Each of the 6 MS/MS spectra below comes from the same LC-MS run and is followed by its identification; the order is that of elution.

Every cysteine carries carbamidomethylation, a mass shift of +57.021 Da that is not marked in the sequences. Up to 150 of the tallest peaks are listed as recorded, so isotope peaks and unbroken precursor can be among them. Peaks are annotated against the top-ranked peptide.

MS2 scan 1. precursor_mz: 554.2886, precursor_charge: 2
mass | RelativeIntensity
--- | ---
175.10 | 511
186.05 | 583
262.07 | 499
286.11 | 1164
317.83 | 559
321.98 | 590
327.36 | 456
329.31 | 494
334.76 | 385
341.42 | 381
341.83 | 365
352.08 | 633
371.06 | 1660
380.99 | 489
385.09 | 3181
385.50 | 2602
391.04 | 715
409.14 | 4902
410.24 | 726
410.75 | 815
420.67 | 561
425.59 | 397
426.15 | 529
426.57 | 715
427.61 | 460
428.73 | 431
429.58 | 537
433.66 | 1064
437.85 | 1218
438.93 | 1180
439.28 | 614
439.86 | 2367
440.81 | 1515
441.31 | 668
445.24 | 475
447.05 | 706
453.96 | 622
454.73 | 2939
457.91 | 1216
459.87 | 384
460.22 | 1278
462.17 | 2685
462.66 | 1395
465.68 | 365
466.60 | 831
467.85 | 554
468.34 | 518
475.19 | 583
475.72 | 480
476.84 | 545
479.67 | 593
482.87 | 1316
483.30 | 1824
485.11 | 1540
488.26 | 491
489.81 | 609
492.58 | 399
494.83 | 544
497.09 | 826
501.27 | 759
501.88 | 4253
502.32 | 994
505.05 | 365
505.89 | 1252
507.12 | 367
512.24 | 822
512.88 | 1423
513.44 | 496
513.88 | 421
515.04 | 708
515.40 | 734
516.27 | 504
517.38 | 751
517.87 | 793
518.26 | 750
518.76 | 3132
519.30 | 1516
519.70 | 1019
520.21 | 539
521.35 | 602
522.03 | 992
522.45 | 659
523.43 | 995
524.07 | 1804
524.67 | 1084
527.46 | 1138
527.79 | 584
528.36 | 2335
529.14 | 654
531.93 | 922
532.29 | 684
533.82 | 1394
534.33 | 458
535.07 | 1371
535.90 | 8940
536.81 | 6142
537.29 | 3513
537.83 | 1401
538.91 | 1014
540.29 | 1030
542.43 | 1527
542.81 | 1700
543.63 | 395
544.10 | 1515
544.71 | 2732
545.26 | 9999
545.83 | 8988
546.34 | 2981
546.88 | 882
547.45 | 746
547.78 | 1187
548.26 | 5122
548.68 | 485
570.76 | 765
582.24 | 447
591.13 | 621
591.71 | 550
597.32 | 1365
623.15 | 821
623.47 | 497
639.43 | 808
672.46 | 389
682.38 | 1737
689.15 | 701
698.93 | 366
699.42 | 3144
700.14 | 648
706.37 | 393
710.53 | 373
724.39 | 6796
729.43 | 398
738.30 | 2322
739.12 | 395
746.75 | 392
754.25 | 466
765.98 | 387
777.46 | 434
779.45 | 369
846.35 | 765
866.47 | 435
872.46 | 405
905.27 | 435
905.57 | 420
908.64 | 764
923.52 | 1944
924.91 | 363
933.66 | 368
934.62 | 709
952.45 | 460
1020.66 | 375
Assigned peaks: 262.07: y2, 409.14: y3, 524.07: y4, 623.15: y5, 738.30: y6, 866.47: y7, 433.66: y7^2+, 923.52: y8, 462.17: y8^2+, 518.76: y9^2+, 485.11: b5, 699.42: b7, 846.35: b8, 682.38: b7-NH3, 545.26: parent-H2O^2+, 410.24: y3 iso1, 739.12: y6 iso1
Plausible peptides:
#1 ALGKDVDFDK, secure, 99%
Modifications: none
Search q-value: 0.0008
Measured neutral mass: 1106.563 Da
Order taken from the database: D9-K10

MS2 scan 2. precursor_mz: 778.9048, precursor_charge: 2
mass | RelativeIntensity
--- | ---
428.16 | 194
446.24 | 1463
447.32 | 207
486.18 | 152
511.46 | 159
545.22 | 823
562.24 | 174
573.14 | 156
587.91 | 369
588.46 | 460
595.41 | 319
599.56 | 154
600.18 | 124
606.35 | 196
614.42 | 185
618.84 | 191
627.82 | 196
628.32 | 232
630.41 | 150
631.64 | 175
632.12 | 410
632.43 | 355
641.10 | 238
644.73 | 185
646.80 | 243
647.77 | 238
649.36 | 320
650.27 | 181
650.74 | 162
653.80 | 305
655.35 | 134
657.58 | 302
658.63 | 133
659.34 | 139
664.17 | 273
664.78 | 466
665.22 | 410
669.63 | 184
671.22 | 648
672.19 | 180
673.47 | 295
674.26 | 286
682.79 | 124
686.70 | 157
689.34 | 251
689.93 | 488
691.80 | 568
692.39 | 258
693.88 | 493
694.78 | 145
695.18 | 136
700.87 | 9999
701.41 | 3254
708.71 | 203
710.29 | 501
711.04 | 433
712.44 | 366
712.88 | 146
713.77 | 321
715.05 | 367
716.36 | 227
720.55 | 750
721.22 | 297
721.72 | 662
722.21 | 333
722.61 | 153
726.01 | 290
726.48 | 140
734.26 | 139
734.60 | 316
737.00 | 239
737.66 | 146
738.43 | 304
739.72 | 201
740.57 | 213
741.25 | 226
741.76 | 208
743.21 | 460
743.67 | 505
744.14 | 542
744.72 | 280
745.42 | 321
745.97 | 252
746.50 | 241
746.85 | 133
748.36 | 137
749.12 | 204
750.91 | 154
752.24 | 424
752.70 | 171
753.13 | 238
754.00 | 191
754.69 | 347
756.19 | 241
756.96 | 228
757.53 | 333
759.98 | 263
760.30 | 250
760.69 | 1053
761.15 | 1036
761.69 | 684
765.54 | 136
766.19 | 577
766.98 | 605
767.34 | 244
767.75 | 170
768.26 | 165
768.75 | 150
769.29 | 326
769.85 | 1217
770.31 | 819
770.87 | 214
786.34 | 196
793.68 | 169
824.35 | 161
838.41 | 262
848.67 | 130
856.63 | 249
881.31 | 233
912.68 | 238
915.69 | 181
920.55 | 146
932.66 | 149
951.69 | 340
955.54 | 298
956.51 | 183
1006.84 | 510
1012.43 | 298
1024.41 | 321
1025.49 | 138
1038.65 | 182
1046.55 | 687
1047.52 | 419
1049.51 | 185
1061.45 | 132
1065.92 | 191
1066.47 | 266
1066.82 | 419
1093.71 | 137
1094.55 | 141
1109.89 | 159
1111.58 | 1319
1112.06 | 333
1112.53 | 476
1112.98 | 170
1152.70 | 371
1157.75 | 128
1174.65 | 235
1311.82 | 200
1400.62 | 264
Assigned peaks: 446.24: y4, 545.22: y5, 673.47: y6, 1046.55: y9, 1174.65: y10, 1400.62: y12, 700.87: y12^2+, 1012.43: b9, 1111.58: b10, 769.85: parent-H2O^2+, 447.32: y4 iso1, 1047.52: y9 iso1
Plausible peptides:
#1 GVPEQMEIKVPSDK, secure, 99%
Modifications: none
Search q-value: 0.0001
Measured neutral mass: 1555.795 Da
Order taken from the database: G1-V2, P3-E4, M6-I8, P11-K14

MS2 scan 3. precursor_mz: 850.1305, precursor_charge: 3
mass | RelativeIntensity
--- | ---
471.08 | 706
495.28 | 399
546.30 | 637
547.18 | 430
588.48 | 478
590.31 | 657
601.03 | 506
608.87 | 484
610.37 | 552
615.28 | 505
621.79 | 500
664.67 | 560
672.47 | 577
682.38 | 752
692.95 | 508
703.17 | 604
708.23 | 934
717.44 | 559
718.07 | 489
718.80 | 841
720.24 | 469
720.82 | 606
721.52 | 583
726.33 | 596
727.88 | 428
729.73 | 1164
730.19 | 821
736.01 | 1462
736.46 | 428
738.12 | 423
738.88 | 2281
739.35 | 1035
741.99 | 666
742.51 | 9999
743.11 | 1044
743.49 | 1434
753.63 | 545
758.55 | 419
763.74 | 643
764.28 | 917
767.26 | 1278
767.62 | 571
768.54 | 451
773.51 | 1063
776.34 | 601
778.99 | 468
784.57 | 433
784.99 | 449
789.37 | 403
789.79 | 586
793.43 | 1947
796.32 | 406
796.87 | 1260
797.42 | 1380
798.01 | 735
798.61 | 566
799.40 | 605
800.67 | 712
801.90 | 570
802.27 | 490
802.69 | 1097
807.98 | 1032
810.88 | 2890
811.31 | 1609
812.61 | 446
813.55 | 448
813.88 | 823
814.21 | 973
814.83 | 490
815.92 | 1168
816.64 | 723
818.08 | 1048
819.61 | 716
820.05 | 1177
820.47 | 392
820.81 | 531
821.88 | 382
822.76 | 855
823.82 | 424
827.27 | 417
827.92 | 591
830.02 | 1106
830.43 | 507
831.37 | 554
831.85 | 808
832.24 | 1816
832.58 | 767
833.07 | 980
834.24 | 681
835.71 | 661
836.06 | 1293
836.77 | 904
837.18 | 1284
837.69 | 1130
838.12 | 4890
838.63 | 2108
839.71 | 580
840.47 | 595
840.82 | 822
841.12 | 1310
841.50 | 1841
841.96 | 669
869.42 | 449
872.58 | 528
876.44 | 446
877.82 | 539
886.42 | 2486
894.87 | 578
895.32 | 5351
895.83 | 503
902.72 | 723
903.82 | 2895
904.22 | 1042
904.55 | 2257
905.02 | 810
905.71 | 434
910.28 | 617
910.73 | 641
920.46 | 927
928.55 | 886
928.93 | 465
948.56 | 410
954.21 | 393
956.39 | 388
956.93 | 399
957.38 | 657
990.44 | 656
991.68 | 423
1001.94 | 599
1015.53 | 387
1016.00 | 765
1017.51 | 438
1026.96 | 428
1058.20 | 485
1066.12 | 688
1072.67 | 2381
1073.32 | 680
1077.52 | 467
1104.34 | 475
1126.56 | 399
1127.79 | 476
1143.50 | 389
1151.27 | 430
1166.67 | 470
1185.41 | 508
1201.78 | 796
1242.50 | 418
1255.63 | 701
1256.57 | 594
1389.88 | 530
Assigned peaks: 546.30: y5, 742.51: y7, 841.50: y8, 928.55: y9, 1015.53: y10, 1072.67: y11, 838.12: y18^2+, 738.88: b15^2+, 810.88: b17^2+, 904.22: b19^2+, 895.32: b19-H2O^2+
Plausible peptides:
#1 AVHLNQLPSSASGTLGSSVPVQGLTK, probable, 90%
Modifications: none
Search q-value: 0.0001
Measured neutral mass: 2547.370 Da
Order taken from the database: A1-P8, S9-L15, P20-V21, Q22-K26

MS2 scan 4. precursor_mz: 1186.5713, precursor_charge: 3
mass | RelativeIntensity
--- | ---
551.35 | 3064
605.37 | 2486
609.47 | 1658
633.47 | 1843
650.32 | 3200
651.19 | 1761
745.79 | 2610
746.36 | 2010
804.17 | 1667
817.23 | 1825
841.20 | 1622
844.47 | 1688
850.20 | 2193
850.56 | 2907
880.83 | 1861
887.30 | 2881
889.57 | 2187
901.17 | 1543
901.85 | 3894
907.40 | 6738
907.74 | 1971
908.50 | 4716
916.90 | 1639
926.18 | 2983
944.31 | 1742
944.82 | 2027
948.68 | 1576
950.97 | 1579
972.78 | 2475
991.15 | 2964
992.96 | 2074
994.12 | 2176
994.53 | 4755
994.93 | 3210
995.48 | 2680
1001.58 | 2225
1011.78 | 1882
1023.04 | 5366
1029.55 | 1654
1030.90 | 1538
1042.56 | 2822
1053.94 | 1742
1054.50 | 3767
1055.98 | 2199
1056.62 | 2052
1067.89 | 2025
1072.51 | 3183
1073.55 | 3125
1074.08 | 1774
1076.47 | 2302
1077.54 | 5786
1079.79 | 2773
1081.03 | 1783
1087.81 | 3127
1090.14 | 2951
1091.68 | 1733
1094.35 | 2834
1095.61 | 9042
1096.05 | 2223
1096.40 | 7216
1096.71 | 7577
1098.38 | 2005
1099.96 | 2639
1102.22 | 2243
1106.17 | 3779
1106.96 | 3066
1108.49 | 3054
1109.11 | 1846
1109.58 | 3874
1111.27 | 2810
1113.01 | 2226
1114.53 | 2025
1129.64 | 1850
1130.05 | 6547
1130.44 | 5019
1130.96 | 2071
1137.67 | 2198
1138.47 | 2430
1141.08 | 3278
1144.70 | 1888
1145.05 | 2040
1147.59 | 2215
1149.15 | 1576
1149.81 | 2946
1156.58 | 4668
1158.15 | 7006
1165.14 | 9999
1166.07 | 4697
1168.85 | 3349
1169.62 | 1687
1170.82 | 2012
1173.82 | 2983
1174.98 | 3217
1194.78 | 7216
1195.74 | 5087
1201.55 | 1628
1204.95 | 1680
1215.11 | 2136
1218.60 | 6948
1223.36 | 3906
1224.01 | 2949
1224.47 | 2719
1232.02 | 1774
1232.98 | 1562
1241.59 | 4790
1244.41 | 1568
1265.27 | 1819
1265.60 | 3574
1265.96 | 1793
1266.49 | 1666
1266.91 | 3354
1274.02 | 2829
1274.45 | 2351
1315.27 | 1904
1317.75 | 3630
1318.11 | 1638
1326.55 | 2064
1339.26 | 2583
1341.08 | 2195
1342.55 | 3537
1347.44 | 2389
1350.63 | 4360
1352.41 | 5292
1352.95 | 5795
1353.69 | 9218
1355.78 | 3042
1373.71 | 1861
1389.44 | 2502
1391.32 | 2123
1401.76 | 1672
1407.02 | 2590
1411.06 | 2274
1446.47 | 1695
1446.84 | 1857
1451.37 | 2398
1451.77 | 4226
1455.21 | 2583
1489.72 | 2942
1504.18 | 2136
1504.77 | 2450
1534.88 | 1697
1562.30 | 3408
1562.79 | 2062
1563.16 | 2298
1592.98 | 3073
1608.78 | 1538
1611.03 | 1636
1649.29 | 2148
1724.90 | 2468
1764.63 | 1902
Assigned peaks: 551.35: y5, 650.32: y6, 850.56: y8, 907.40: y9, 994.53: y10, 1095.61: y11, 1194.78: y12, 1265.60: y13, 1352.95: y14, 1451.77: y15, 1724.90: y18, 1076.47: y22^2+, 1241.59: y25^2+, 1350.63: y27^2+, 1407.02: y28^2+, 746.36: b9, 1077.54: b12, 1534.88: b16, 1053.94: b22^2+, 1504.18: b32^2+, 651.19: y6 iso1, 1195.74: y12 iso1
Plausible peptides:
#1 TSGGNGGQSIAFSNKQDLADASVSAVTSGSIVDSSSR, probable, 90%
Modifications: none
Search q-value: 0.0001
Measured neutral mass: 3556.692 Da
Order taken from the database: T1-S9, A11-F12, S13-K15, D17-A19, D20-S22, S30-I31, D33-R37

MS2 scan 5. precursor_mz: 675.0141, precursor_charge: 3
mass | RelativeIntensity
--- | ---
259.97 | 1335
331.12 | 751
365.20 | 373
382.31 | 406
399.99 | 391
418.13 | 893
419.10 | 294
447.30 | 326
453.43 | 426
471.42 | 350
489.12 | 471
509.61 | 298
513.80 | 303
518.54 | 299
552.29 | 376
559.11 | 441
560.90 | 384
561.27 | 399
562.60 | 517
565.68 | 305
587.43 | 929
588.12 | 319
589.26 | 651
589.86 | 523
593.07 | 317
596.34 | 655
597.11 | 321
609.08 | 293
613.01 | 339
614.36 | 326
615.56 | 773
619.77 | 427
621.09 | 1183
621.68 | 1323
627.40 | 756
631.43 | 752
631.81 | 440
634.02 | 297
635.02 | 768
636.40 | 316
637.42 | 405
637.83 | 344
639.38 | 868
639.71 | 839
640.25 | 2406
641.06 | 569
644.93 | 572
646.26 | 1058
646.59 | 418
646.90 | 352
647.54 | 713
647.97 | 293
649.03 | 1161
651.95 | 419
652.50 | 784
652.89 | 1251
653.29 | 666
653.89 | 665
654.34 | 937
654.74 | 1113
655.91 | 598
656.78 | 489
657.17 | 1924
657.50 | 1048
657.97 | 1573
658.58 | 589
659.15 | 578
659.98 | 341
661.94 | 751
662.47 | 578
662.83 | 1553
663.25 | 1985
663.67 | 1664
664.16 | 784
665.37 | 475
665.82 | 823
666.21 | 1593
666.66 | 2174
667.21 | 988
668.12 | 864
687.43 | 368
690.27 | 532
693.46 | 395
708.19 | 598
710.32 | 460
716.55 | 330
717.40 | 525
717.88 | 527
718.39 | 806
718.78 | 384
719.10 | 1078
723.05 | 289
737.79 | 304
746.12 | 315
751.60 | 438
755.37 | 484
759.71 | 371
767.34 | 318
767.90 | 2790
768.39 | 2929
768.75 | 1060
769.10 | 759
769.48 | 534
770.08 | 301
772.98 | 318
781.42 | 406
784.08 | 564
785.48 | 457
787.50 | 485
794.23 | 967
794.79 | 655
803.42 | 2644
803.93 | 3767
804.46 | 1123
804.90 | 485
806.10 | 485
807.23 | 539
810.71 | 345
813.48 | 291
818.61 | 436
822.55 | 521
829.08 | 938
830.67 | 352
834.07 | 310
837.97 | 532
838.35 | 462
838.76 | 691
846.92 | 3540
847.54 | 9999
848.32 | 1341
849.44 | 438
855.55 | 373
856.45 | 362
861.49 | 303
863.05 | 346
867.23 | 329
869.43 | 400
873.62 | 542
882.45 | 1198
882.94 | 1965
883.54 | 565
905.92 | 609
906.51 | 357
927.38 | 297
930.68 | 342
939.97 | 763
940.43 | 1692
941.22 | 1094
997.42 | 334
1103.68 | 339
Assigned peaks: 652.89: y11^2+, 768.39: y13^2+, 803.93: y14^2+, 882.94: y16^2+, 940.43: y17^2+, 646.26: y18^3+, 259.97: b3, 418.13: b5, 489.12: b6, 719.10: b8, 639.71: b13^2+, 846.92: y15^2+ or b17^2+, 419.10: b5 iso1
Plausible peptides:
#1 SGDASATELFELGAVMLRR, probable, 90%
Modifications: none
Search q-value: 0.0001
Measured neutral mass: 2022.020 Da
Order taken from the database: A4-S5, T7-E8, L9-G13, A14-R19

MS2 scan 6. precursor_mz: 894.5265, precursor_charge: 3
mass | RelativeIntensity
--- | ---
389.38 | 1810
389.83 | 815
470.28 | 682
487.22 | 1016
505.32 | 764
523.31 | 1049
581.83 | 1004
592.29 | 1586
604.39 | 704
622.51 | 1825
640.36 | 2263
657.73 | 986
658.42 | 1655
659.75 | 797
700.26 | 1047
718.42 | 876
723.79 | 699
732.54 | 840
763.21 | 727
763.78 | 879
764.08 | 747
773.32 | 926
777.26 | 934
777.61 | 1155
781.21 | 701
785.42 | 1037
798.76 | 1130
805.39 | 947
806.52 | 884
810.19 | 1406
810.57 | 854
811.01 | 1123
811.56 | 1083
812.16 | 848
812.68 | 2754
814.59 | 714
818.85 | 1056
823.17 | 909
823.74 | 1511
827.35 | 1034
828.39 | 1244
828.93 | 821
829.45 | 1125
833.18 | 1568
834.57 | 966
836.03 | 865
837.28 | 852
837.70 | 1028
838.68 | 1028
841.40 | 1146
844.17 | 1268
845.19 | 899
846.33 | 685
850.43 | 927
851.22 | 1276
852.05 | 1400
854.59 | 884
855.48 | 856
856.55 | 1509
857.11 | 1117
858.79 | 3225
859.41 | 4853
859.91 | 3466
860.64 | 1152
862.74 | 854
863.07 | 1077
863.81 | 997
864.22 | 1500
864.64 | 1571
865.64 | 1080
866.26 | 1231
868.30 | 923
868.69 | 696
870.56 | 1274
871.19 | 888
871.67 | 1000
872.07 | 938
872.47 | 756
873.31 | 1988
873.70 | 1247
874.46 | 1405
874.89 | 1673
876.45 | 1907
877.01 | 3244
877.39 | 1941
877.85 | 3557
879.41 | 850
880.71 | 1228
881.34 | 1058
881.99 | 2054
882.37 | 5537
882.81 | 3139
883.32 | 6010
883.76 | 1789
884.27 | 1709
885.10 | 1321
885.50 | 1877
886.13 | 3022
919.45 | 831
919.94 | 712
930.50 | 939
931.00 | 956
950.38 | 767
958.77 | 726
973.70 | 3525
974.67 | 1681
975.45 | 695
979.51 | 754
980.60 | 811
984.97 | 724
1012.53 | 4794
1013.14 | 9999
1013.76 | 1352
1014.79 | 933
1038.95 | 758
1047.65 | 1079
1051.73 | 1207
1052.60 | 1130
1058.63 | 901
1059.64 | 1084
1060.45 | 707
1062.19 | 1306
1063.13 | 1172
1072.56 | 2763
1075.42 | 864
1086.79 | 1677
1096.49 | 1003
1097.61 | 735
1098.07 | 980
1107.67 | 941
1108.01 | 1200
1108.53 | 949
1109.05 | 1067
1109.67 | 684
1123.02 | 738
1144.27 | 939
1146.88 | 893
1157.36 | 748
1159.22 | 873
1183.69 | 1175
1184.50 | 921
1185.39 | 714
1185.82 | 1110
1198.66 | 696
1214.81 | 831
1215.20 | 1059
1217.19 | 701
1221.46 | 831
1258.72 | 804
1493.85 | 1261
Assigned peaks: 973.70: y9, 1086.79: y10, 1183.69: y11, 834.57: y16^2+, 1012.53: y20^2+, 1062.19: y21^2+, 658.42: b7, 798.76: b17^2+, 858.79: y8-H2O, 814.59: a9, 389.38: b4 or y7^2+, 777.61: y7 or y15^2+, 974.67: y9 iso1, 1184.50: y11 iso1
Plausible peptides:
#1 STVTVAVPSATNIVASPLPVPPLVVPR, probable, 90%
Modifications: none
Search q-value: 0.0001
Measured neutral mass: 2680.558 Da
Order taken from the database: S1-A6, P8-T11, N12-S16, P19-R27

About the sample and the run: The sample under study is from Arabidopsis thaliana. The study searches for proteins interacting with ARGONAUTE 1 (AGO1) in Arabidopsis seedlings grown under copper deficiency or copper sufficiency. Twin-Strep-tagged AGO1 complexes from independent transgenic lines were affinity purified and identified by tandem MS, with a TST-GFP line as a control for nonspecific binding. Sample details: strain: Col-0; material: seedlings; time: 12 days growth; extract: Strep-Tactin affinity purification of TST-AGO1 complexes. enzyme=trypsin. Instrument used: Orbitrap Fusion. Fragmentation used: CID. Fragment masses are of low resolution, good to about 0.5 m/z.